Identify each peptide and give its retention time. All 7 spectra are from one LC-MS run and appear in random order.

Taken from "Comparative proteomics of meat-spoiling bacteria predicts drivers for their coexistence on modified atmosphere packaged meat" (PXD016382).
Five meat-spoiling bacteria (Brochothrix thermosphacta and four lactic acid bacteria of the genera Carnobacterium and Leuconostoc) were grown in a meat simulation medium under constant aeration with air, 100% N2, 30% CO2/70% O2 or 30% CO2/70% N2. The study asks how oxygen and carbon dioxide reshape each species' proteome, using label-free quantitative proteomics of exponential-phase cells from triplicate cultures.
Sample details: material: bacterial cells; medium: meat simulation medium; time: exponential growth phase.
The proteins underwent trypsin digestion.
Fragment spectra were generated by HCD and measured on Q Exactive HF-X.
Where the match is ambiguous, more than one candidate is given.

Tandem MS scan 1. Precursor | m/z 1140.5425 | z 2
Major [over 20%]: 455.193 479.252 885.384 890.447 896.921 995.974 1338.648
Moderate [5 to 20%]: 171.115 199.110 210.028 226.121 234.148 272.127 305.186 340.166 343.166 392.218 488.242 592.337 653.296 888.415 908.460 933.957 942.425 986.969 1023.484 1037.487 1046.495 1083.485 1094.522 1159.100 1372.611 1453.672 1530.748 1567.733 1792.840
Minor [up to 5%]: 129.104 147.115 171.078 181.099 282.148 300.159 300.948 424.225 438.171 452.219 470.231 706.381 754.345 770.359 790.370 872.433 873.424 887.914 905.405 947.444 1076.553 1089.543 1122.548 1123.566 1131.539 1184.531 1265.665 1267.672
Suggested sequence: STTPTPQNDPFADW[Oxidation]NISSASK
Confidence in the match: probable
What each peak is: [(147.115, "y1"), (234.148, "y2"), (305.186, "y3"), (392.218, "y4"), (479.252, "y5"), (592.337, "y6"), (706.381, "y7"), (908.460, "y8"), (1023.484, "y9"), (1094.522, "y10"), (1338.648, "y12"), (1453.672, "y13"), (1567.733, "y14"), (1792.840, "y16"), (896.921, "y16(2+)"), (947.444, "y17(2+)"), (995.974, "y18(2+)"), (1046.495, "y19(2+)"), (488.242, "b5"), (942.425, "b9"), (1372.611, "b13"), (129.104, "y1-H2O"), (890.447, "y8-H2O"), (887.914, "y16-H2O(2+)"), (888.415, "y16-NH3(2+)"), (986.969, "y18-H2O(2+)"), (1037.487, "y19-H2O(2+)"), (171.078, "b2-H2O"), (272.127, "b3-H2O"), (470.231, "b5-H2O"), (1131.539, "p-H2O(2+)"), (171.115, "internal TP-CO"), (181.099, "internal TP-H2O"), (199.110, "internal TP"), (226.121, "internal PQ"), (282.148, "internal TTP-H2O"), (300.159, "internal TTP"), (340.166, "internal PQN"), (424.225, "internal PTPQ"), (455.193, "internal PQND"), (653.296, "internal PTPQND")]
Retention time: 45.7 min

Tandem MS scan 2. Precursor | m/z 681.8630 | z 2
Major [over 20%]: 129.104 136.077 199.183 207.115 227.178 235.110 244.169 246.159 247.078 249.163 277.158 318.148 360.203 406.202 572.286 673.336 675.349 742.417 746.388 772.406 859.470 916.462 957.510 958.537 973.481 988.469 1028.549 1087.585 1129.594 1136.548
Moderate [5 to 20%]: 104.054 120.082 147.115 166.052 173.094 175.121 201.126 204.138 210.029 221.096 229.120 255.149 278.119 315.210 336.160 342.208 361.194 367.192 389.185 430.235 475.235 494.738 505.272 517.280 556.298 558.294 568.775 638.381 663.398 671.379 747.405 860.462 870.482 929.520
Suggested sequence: ILYGGSVTPN[Deamidated]NAR
Confidence in the match: probable
Alternatives: ILYGGSVTPNN[Deamidated]AR (outside chance)
What each peak is (first sequence): [(175.121, "y1"), (246.159, "y2"), (360.203, "y3"), (475.235, "y4"), (572.286, "y5"), (673.336, "y6"), (772.406, "y7"), (916.462, "y9"), (973.481, "y10"), (1136.548, "y11"), (568.775, "y11(2+)"), (227.178, "b2"), (870.482, "b9-H2O"), (199.183, "a2"), (278.119, "internal YGG"), (136.077, "immonium Y")]
Retention time: 39.0 min

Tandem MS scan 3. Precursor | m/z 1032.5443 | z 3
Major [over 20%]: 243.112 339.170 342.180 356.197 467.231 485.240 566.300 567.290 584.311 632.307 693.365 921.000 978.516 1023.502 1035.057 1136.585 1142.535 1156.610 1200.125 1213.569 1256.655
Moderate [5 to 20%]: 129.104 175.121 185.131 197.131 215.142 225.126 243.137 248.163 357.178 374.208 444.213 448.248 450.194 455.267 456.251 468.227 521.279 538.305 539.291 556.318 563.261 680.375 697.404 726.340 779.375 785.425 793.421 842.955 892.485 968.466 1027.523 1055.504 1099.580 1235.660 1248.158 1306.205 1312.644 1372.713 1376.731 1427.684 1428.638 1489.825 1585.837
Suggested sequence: ELNQVLSNELN[Deamidated]GVVGGVHVLPFFPSTGDR
Confidence in the match: secure
What each peak is: [(175.121, "y1"), (632.307, "y6"), (779.375, "y7"), (1023.502, "y9"), (1136.585, "y10"), (1235.660, "y11"), (1372.713, "y12"), (1585.837, "y15"), (793.421, "y15(2+)"), (842.955, "y16(2+)"), (892.485, "y17(2+)"), (921.000, "y18(2+)"), (978.516, "y19(2+)"), (1035.057, "y20(2+)"), (1099.580, "y21(2+)"), (1156.610, "y22(2+)"), (1200.125, "y23(2+)"), (1256.655, "y24(2+)"), (1306.205, "y25(2+)"), (243.137, "b2"), (357.178, "b3"), (485.240, "b4"), (584.311, "b5"), (697.404, "b6"), (1027.523, "b9"), (1312.644, "b12"), (1248.158, "y24-NH3(2+)"), (225.126, "b2-H2O"), (339.170, "b3-H2O"), (467.231, "b4-H2O"), (566.300, "b5-H2O"), (567.290, "b5-NH3"), (680.375, "b6-NH3"), (215.142, "a2"), (556.318, "a5"), (243.112, "internal NQ"), (342.180, "internal NQV"), (356.197, "internal LNQ"), (444.213, "internal LSNE"), (455.267, "internal LNQV")]
Retention time: 65.0 min

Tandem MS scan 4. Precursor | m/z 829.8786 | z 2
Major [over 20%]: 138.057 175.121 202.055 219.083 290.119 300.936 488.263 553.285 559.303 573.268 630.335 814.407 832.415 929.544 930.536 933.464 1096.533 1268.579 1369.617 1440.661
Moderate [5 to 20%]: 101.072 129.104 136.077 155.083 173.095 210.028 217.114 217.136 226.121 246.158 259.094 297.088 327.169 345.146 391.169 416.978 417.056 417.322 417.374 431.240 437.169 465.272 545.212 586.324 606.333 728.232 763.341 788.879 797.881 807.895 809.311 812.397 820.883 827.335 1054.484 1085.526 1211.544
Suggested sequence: AM[Oxidation]ATGDYTW[Oxidation]AAGGQAR
Confidence in the match: probable
What each peak is: [(175.121, "y1"), (246.158, "y2"), (431.240, "y4"), (488.263, "y5"), (559.303, "y6"), (630.335, "y7"), (832.415, "y8"), (933.464, "y9"), (1096.533, "y10"), (1211.544, "y11"), (1268.579, "y12"), (1369.617, "y13"), (1440.661, "y14"), (219.083, "b2"), (290.119, "b3"), (391.169, "b4"), (827.335, "b8"), (155.083, "b2-CH4SO"), (226.121, "b3-CH4SO"), (327.169, "b4-CH4SO"), (545.212, "b6-H2O"), (809.311, "b8-H2O"), (173.095, "internal AT"), (345.146, "internal ATGD"), (437.169, "internal TGDY"), (101.072, "immonium Q"), (136.077, "immonium Y")]
Retention time: 32.1 min

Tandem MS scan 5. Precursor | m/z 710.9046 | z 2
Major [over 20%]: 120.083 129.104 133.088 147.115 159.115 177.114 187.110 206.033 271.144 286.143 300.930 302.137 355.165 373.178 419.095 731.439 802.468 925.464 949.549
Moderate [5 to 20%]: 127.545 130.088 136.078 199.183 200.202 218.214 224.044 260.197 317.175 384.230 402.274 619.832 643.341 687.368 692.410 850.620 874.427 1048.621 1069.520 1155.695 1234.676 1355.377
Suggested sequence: SVDAVFASIEAALK
Confidence in the match: probable
What each peak is: [(147.115, "y1"), (260.197, "y2"), (402.274, "y4"), (731.439, "y7"), (802.468, "y8"), (949.549, "y9"), (1048.621, "y10"), (1234.676, "y12"), (187.110, "b2"), (302.137, "b3"), (373.178, "b4"), (129.104, "y1-H2O"), (130.088, "y1-NH3"), (355.165, "b4-H2O"), (159.115, "a2"), (286.143, "internal VDA"), (120.083, "immonium F")]
Retention time: 66.7 min

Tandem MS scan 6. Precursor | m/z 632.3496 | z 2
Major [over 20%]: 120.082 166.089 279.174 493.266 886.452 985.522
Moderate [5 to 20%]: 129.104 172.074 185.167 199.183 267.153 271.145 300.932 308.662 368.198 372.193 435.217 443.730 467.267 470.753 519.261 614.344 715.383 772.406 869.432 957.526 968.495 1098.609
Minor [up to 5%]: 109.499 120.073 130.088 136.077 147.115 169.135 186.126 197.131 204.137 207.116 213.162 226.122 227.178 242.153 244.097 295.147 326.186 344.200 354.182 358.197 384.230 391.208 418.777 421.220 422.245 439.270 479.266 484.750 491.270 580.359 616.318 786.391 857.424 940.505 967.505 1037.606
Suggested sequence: KAGDFPVGNVIF
Confidence in the match: secure
What each peak is: [(166.089, "y1"), (279.174, "y2"), (372.193, "b4"), (519.261, "b5"), (616.318, "b6"), (308.662, "b6(2+)"), (715.383, "b7"), (358.197, "b7(2+)"), (772.406, "b8"), (886.452, "b9"), (443.730, "b9(2+)"), (985.522, "b10"), (493.266, "b10(2+)"), (1098.609, "b11"), (354.182, "b4-H2O"), (869.432, "b9-NH3"), (435.217, "b9-NH3(2+)"), (967.505, "b10-H2O"), (968.495, "b10-NH3"), (484.750, "b10-NH3(2+)"), (491.270, "a5"), (957.526, "a10"), (169.135, "internal PV-CO"), (172.074, "internal GN"), (185.167, "internal VI-CO"), (197.131, "internal PV"), (213.162, "internal VI"), (244.097, "internal AGD"), (271.145, "internal VGN"), (344.200, "internal FPV"), (368.198, "internal PVGN"), (384.230, "internal GNVI"), (467.267, "internal PVGNV"), (120.082, "immonium F")]
Retention time: 57.9 min

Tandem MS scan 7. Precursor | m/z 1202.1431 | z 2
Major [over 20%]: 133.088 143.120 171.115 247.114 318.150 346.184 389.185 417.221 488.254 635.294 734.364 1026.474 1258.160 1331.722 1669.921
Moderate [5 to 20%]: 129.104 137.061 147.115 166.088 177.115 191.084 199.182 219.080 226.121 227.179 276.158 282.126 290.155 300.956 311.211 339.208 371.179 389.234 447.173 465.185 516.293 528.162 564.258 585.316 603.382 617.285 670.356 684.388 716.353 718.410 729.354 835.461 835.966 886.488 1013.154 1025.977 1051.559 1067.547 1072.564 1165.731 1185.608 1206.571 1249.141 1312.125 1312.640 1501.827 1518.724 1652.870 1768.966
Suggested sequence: AVW[Dioxidation]VM[Oxidation]VPAGIPTNSTIDTLIEK
Confidence in the match: probable
What each peak is: [(147.115, "y1"), (276.158, "y2"), (603.382, "y5"), (718.410, "y6"), (1331.722, "y12"), (1501.827, "y14"), (1669.921, "y16"), (835.461, "y16(2+)"), (171.115, "b2"), (389.185, "b3"), (488.254, "b4"), (635.294, "b5"), (734.364, "b6"), (1072.564, "b10"), (129.104, "y1-H2O"), (371.179, "b3-H2O"), (617.285, "b5-H2O"), (716.353, "b6-H2O"), (143.120, "a2"), (199.182, "internal LI-CO"), (226.121, "internal PAG"), (227.179, "internal LI"), (247.114, "internal VM[Oxidation]"), (290.155, "internal VW[Dioxidation]-CO"), (318.150, "internal VW[Dioxidation]"), (339.208, "internal PAGI"), (346.184, "internal VM[Oxidation]V"), (417.221, "internal VW[Dioxidation]V"), (465.185, "internal W[Dioxidation]VM[Oxidation]"), (564.258, "internal VW[Dioxidation]VM[Oxidation]"), (835.966, "y16(2+)+i")]
Retention time: 59.1 min